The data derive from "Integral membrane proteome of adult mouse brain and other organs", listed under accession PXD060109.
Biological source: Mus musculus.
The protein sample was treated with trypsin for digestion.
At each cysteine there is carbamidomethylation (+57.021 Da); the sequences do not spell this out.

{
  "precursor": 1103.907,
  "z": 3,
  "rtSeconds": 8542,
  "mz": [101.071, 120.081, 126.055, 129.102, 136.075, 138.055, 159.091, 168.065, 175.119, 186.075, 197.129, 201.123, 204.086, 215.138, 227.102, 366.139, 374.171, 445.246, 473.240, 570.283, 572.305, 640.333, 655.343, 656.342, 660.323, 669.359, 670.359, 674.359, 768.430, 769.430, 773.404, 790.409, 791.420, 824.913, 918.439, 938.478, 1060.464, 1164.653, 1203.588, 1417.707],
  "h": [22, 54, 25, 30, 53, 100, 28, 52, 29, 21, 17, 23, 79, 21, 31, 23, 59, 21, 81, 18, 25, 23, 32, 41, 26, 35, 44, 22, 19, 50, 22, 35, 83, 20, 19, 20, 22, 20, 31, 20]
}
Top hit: (fo)-IRVENPNSLLDQSTALLTLWVDREGENAK
Certainty: 0.25
Other contenders: IRVENPNS(fo)LLDQSTALLTLWVDREGENAK 0.10; something else 0.65
The site of the modification is ambiguous.
Marked peaks (best match): immonium Q at 101.071; y1-H2O at 129.102; immonium W at 159.091; y2-NH3 at 201.123; b11(2+) at 640.333; b15-H2O(2+) at 824.913; y8 at 918.439; b8 at 938.478; b10 at 1164.653; y10 at 1203.588; y12 at 1417.707